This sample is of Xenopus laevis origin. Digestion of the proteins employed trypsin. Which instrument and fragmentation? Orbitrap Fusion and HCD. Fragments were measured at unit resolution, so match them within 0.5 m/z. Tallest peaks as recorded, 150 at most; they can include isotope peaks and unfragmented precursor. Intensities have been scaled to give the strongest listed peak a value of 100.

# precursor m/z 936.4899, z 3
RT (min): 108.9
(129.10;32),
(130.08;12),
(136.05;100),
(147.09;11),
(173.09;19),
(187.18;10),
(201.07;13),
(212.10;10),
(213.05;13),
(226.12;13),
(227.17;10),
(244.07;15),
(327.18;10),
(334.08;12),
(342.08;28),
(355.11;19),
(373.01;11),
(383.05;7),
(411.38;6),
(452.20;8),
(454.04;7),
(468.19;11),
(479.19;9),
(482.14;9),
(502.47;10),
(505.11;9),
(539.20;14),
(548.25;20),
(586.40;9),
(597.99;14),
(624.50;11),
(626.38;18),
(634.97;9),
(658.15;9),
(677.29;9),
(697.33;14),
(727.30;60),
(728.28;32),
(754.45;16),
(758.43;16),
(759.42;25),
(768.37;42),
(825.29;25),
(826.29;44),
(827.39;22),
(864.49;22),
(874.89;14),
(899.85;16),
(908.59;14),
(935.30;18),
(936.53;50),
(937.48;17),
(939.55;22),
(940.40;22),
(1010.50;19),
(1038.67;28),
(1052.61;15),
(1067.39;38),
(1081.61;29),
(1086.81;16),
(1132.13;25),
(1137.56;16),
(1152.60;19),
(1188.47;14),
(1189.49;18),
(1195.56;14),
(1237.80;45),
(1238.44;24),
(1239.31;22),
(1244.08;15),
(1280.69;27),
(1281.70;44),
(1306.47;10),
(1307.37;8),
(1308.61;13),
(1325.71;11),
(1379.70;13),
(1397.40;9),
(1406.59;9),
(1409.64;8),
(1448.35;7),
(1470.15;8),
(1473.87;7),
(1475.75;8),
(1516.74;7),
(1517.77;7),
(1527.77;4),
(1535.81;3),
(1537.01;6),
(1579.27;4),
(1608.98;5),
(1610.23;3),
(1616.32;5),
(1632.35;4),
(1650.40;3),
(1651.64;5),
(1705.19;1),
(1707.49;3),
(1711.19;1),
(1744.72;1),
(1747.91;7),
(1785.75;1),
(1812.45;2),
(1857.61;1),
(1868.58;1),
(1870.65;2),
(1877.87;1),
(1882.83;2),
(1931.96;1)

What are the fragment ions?
129.10 y1-H2O+, 136.05 Y immonium, 147.09 y1+, 187.18 y3++, 334.08 b3+, 727.30 y6+, 728.28 y6+ M+1, 759.42 y15++, 826.29 y7+, 827.39 y7+ M+1, 908.59 y18++, 939.55 y8+, 1010.50 y9+, 1038.67 y20++, 1067.39 y21++, 1081.61 y10+, 1152.60 y11+, 1189.49 y23++, 1237.80 y24++, 1280.69 y13+, 1379.70 y14+, 1516.74 y15+, 1517.77 y15+ M+1, 1527.77 b14+

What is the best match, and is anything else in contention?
{"LGYPDEGPYDAIHVGAAAAIVPQELLK": "very strong"}

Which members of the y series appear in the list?
y1, y3, y6, y7, y8, y9, y10, y11, y13, y14, y15, y18, y20, y21, y23 and y24.